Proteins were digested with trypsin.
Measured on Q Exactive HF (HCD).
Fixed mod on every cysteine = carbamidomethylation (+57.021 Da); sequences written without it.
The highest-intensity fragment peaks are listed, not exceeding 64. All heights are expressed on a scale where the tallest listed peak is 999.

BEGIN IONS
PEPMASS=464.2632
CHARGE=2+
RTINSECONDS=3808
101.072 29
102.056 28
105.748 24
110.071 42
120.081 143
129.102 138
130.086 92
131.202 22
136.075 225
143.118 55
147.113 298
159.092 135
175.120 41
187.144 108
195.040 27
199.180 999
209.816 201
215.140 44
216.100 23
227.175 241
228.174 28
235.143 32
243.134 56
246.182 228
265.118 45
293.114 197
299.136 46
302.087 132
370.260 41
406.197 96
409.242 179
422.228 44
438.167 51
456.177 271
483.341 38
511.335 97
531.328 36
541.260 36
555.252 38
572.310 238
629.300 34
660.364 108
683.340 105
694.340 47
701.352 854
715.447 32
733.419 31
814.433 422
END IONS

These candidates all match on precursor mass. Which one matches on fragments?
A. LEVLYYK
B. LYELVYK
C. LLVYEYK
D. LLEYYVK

D. Counting the matched b and y ions gives 3 for A, 4 for B, 4 for C and 7 for D.

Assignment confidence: near certain, 99%
Assigned peaks:
imm. E	102.056
y1-H2O	129.102
y1-NH3	130.086
imm. Y	136.075
y1	147.113
a2	199.180
LE-CO internal	215.140
b2	227.175
LE internal	243.134
y2	246.182
EY-CO internal	265.118
EY internal	293.114
LEY internal	406.197
y3	409.242
EYY-H2O internal	438.167
EYY internal	456.177
y4	572.310
y5-H2O	683.340
y5	701.352
y6	814.433